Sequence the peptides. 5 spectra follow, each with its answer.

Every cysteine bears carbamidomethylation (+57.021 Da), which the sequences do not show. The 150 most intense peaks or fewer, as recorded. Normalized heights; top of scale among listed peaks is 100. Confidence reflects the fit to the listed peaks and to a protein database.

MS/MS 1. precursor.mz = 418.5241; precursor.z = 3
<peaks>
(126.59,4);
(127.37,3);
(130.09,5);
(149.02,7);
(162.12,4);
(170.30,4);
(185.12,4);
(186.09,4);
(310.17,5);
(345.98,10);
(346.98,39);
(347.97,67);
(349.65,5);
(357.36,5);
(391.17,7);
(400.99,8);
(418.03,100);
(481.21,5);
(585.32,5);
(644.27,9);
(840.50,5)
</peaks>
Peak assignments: 130.09 [y1-NH3], 186.09 [b2], 391.17 [y6^2], 481.21 [y4], 644.27 [y5]
Proposed peptide: GQSSLHYSCSK
Chance of being right: 0.90
Modified residues: only the fixed ones
Backbone bonds with an ion: 4 of 10
Protein: 26S proteasome non-ATPase regulatory subunit 10-like (LOC113491982, A0A7E5V9R7)
Location: 102-112

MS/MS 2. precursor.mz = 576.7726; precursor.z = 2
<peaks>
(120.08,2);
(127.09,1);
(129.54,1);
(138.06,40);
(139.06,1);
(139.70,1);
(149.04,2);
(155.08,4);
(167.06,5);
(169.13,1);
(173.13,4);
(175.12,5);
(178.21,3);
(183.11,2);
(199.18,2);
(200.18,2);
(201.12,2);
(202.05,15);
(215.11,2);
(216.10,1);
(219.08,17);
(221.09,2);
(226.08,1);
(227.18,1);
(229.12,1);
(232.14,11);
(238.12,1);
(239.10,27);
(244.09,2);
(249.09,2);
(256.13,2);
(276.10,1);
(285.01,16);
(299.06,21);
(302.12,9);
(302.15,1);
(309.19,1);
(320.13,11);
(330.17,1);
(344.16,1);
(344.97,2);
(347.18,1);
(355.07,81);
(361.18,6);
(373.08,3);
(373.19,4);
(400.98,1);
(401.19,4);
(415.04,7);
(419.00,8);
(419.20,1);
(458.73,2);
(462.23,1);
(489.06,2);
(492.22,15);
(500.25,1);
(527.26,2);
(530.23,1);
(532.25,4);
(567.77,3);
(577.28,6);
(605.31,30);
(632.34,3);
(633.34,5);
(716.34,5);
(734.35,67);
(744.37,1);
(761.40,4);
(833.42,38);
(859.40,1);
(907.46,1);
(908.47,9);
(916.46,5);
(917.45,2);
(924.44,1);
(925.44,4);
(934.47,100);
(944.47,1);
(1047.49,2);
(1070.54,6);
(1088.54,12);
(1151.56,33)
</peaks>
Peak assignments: 155.08 [b2-CH4SO], 173.13 [int TV-CO], 175.12 [y1], 183.11 [int TV-H2O], 201.12 [int TV], 215.11 [y2-NH3], 219.08 [b2], 229.12 [int VE], 232.14 [y2], 249.09 [int M[Oxidation]T], 256.13 [b3-CH4SO], 302.12 [b3-H2O], 320.13 [b3], 330.17 [int TVE], 344.16 [y3-NH3], 361.18 [y3], 401.19 [b4-H2O], 419.20 [b4], 458.73 [y8-H2O^2], 492.22 [y4], 530.23 [b5-H2O], 532.25 [y9-H2O^2], 567.77 [precursor-H2O^2], 605.31 [y5], 716.34 [y6-H2O], 734.35 [y6], 833.42 [y7], 916.46 [y8-H2O], 917.45 [y8-NH3], 934.47 [y8]
Proposed peptide: AM[Oxidation]TVEIMEGR
Chance of being right: 0.99
Modified residues: oxidation on M2
Backbone bonds with an ion: 8 of 9

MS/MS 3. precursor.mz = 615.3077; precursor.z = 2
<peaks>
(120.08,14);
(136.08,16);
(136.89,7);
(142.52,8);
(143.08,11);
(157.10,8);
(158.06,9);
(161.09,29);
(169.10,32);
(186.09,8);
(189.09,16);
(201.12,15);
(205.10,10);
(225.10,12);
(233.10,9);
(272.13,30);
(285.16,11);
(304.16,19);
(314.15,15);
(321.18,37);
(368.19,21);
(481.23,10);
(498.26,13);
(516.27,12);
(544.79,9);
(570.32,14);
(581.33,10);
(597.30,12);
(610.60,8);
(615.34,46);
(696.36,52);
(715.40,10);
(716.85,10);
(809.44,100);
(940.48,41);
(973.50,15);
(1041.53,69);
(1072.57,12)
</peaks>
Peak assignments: 120.08 [imm. F], 161.09 [a2], 189.09 [b2], 201.12 [int IS], 205.10 [int TM-CO], 233.10 [int TM], 272.13 [b3-H2O], 321.18 [y3], 581.33 [y5], 696.36 [y6], 809.44 [y7], 940.48 [y8], 1041.53 [y9]
Proposed peptide: STTMLDFISSK
Chance of being right: 0.99
Modified residues: none
Backbone bonds with an ion: 6 of 10

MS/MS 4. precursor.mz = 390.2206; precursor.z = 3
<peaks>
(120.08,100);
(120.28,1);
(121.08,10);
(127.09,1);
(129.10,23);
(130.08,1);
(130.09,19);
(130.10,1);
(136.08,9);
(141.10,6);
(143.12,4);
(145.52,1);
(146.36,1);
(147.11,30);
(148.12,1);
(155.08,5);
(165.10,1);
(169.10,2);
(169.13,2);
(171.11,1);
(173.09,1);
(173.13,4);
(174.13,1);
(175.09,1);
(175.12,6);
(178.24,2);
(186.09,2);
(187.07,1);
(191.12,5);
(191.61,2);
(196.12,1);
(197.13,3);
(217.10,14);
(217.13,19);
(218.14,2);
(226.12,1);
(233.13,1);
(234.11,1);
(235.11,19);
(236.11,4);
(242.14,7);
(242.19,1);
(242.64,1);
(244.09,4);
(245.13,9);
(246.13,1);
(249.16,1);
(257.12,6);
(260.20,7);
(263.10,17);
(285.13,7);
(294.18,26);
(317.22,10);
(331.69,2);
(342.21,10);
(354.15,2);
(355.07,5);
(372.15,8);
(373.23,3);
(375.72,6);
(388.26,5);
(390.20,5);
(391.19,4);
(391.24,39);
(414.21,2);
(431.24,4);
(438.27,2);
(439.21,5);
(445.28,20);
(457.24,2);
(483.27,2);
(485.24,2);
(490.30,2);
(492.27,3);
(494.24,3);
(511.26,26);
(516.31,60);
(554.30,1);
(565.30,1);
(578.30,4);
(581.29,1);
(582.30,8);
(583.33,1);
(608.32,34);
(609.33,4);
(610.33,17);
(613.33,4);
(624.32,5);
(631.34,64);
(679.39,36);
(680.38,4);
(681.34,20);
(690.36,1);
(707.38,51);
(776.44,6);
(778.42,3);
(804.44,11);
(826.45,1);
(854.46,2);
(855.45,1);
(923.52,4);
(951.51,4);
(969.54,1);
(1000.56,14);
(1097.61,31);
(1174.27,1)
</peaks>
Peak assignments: 120.08 [imm. F], 121.08 [imm. F M+1], 129.10 [y1-H2O], 130.09 [y1-NH3], 130.10 [y1-H2O M+1], 141.10 [a2], 147.11 [y1], 148.12 [y1 M+1], 169.10 [b2], 196.12 [y3^2], 294.18 [y2], 373.23 [y3-H2O], 414.21 [int QRE], 490.30 [y4], 492.27 [y8-NH3^2], 511.26 [int PQRE], 554.30 [a5], 582.30 [b5], 608.32 [int PQREP], 707.38 [int PQREPV], 778.42 [b7], 1000.56 [y8], 1097.61 [y9]
Proposed peptide: APQREPVPFK
Chance of being right: 0.99
Modified residues: none
Backbone bonds with an ion: 7 of 9
Protein: Uncharacterized protein LOC113505035 (LOC113505035, A0A7E5WST0)
Location: 18-27

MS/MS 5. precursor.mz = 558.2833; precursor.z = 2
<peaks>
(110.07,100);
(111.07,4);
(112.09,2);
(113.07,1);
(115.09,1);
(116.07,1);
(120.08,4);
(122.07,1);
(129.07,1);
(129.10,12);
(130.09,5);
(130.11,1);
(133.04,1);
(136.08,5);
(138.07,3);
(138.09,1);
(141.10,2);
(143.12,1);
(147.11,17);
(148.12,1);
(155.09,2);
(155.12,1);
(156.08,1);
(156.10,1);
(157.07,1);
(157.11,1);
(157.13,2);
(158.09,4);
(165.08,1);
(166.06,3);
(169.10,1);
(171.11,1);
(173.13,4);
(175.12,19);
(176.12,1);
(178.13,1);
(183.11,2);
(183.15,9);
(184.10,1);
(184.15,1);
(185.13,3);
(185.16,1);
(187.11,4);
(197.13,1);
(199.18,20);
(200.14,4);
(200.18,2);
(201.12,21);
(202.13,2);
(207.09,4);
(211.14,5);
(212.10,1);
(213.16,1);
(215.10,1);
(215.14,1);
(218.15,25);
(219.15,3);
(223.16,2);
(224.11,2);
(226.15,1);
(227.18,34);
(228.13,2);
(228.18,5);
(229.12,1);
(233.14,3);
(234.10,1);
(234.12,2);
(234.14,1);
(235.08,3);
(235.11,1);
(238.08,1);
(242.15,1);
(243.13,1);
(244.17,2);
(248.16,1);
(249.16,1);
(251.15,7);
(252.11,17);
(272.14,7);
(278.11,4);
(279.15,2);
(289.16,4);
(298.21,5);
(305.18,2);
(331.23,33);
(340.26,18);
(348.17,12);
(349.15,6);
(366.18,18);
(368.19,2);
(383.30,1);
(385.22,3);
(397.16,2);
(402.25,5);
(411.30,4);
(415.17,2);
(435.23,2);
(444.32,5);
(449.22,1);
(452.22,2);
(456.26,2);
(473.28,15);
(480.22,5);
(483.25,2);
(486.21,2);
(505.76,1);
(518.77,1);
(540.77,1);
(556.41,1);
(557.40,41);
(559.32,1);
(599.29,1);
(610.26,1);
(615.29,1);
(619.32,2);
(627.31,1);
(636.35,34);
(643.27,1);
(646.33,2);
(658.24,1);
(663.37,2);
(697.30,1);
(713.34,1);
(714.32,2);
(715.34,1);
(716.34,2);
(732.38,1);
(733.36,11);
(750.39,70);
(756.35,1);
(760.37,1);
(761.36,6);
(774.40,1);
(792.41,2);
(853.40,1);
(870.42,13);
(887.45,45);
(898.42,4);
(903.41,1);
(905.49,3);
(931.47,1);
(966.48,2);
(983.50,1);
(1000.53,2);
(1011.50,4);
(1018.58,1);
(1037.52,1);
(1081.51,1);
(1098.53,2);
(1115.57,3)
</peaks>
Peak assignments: 110.07 [imm. H], 111.07 [imm. H M+1], 112.09 [imm. R-NH3], 136.08 [imm. Y], 157.11 [y1-H2O], 157.13 [int AL-CO], 158.09 [y1-NH3], 175.12 [y1], 176.12 [y1 M+1], 185.13 [int AL], 200.14 [int LN-CO], 201.12 [a2], 202.13 [a2 M+1], 223.16 [int LH-CO], 224.11 [int HN-CO], 228.13 [int LN], 229.12 [b2], 235.11 [int YA], 251.15 [int LH], 252.11 [int HN], 272.14 [y2-NH3], 278.11 [int NY], 289.16 [y2], 348.17 [b3-H2O], 349.15 [b6-NH3^2], 366.18 [b3], 385.22 [y3-NH3], 402.25 [y3], 415.17 [int HNY], 452.22 [a4], 456.26 [y4-NH3], 473.28 [y4], 480.22 [b4], 486.21 [int HNYA], 619.32 [y5-NH3], 636.35 [y5], 697.30 [b6-NH3], 714.32 [b6], 733.36 [y6-NH3], 750.39 [y6], 870.42 [y7-NH3], 887.45 [y7], 983.50 [y8-NH3], 1000.53 [y8]
Proposed peptide: DLHNYALNR
Chance of being right: 0.99
Modified residues: none
Backbone bonds with an ion: 8 of 8

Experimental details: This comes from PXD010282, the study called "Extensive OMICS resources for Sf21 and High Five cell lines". The study covers Spodoptera frugiperda and Trichoplusia ni. Digestion was done with trypsin. Fragment peaks have been charge-reduced to 1+ wherever their charge could be determined.